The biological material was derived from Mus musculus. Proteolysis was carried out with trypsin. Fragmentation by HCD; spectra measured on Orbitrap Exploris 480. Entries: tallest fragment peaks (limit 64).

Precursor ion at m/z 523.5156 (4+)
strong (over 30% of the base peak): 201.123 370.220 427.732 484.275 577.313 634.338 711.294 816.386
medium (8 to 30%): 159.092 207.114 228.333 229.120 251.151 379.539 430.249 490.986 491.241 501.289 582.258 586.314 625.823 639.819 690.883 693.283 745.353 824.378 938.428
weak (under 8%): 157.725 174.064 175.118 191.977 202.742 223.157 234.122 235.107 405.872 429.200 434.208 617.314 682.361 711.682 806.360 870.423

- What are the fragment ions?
  imm. W 159.092, y1 175.118, int(LD-CO) 201.123, a2 223.157, int(LD) 229.120, b2 251.151, y6²⁺ 370.220, y7²⁺ 427.732, y8²⁺ 484.275, y9²⁺ 577.313, b5 582.258, y10-NH3²⁺ 625.823, y10²⁺ 634.338, y11-NH3²⁺ 682.361, y11²⁺ 690.883, b6-H2O 693.283, b6 711.294, b12²⁺ 745.353, b7-H2O 806.360, b7 824.378, y14²⁺ 870.423, b8 938.428

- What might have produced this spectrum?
  1. LHTDDELNWLDHGRTLR (confidence 0.99)

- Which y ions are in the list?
  y1, y6, y7, y8, y9, y10, y11 and y14.